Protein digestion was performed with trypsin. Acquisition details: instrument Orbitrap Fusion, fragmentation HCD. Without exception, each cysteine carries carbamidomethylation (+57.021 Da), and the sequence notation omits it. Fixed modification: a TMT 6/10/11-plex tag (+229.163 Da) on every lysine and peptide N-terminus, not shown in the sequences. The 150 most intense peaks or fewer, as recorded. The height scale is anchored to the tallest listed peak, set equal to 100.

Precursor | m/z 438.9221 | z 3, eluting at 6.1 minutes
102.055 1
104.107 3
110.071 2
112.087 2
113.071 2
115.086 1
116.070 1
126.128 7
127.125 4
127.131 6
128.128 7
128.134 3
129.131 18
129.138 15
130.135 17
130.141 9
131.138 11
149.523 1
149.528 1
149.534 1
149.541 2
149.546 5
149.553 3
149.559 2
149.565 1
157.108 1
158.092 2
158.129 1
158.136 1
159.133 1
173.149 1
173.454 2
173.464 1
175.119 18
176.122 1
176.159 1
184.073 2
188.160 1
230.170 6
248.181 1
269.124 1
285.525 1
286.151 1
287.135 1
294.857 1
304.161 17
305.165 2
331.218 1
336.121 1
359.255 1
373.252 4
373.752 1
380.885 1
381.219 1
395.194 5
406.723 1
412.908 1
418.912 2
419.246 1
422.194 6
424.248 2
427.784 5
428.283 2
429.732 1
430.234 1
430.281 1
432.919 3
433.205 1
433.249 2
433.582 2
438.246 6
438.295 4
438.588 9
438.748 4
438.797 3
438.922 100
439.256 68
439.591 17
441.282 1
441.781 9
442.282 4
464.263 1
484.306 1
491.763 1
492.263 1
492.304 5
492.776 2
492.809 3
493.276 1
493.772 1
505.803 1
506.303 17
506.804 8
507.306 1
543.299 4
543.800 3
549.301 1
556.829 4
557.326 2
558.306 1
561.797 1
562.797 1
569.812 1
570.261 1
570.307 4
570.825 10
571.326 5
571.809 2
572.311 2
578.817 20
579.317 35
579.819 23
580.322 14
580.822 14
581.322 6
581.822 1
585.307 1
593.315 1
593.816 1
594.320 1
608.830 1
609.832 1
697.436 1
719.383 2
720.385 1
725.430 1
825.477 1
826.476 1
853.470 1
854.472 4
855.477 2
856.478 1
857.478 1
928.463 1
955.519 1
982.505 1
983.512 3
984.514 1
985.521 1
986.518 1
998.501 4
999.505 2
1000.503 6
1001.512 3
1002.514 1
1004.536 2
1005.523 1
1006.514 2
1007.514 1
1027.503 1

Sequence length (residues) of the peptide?
It has 7 residues.

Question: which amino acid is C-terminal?
Arginine (R).

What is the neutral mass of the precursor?
1313.744 Da. Working: subtract the proton mass 1.00728 from the m/z, then multiply by 3.

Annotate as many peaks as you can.
438.922 parent(3+), 439.256 parent(3+) 13C, 129.131 reporter, 175.119 y1, 439.591 parent(3+) 13C2, 506.303 b5(2+), 304.161 y2, 130.135 reporter, 129.138 reporter, 131.138 reporter, 570.825 b6(2+), 441.781 b4(2+), 130.141 reporter, 506.804 b5(2+) 13C, 128.128 reporter, 126.128 reporter, 127.131 reporter, 230.170 tag ion, 571.326 b6(2+) 13C, 373.252 b3(2+), 127.125 reporter, 442.282 b4(2+) 13C, 128.134 reporter, 432.919 parent-H2O(3+), 112.087 R-NH3 immonium, 110.071 H immonium, 158.092 y1-NH3, 305.165 y2 13C, 492.776 y6(2+), 433.205 y3, 507.306 b5(2+) 13C2, 331.218 b1, 287.135 y2-NH3, 570.261 y4, 176.122 y1 13C, 102.055 E immonium, 493.276 y6(2+) 13C, 157.108 y1-H2O, 373.752 b3(2+) 13C, 286.151 y2-H2O, 464.263 y5(2+)

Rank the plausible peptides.
- TGKHEER 0.99

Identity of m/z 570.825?
The ion at m/z 570.825 is b6(2+), corresponding to the first 6 residues (TGKHEE), charge 2+.

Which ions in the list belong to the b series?
b1, b3, b4, b5 and b6.

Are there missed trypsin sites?
1 missed, following K3.

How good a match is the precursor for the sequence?
The deviation from the calculated m/z of 438.9225 is -1.0 ppm.